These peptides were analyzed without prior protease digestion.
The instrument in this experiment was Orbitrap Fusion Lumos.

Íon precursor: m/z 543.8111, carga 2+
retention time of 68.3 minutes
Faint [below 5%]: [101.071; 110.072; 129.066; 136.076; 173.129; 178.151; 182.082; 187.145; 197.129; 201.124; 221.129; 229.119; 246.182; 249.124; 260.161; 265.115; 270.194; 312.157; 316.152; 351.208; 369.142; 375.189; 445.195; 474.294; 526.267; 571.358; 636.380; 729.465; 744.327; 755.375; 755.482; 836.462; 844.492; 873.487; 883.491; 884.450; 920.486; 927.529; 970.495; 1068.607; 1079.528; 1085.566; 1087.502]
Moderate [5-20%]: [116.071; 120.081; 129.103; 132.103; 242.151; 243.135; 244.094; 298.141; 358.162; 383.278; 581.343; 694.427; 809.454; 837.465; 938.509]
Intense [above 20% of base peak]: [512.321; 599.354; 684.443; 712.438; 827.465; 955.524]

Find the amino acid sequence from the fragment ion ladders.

The neutral mass calculated from the precursor m/z 543.8111 and charge 2+ is 1085.608 Da.

y ladder, starting at 19.018 for water plus a proton, read from the C-terminus:
y1 132.103: +113.085 = L/I
y2 260.161: +128.058 = Q
y3 375.189: +115.028 = D
Gap from the last y ion to MH+: 711.43 = residues left unassigned

Reading from the N-terminal end, the b series starts at a proton (1.007):
b2 270.194: +269.187 = a gap that may be L/I + R (this step gives no order)
b3 383.278: +113.084 = L/I
b4 512.321: +129.043 = E
b5 599.354: +87.033 = S
b6 712.438: +113.084 = L/I
b7 827.465: +115.027 = D
b8 955.524: +128.059 = Q
Interval from the last b ion to the full peptide (MH+ less H2O): 113.08 = L/I

Reading, N- to C-terminus: <gap 269.187>LESLDQL (unresolved stretches are given as masses). Each L may be isoleucine.

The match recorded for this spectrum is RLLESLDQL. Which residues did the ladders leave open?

- RL: calculated 269.185, observed 269.187
The whole peptide comes to 1085.608 Da, against 1085.608 measured.

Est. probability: 99%
Labelled peaks: 132.103 y1, 260.161 y2, 375.189 y3, 270.194 b2, 383.278 b3, 512.321 b4, 599.354 b5, 712.438 b6, 827.465 b7, 955.524 b8, 242.151 y2-H2O, 243.135 y2-NH3, 358.162 y3-NH3, 581.343 b5-H2O, 694.427 b6-H2O, 809.454 b7-H2O, 571.358 a5, 684.443 a6, 927.529 a8, 173.129 int. SL-CO, 201.124 int. SL, 229.119 int. LD, 244.094 int. DQ, 298.141 int. SLD-H2O, 316.152 int. SLD, 445.195 int. ESLD, 101.071 immonium Q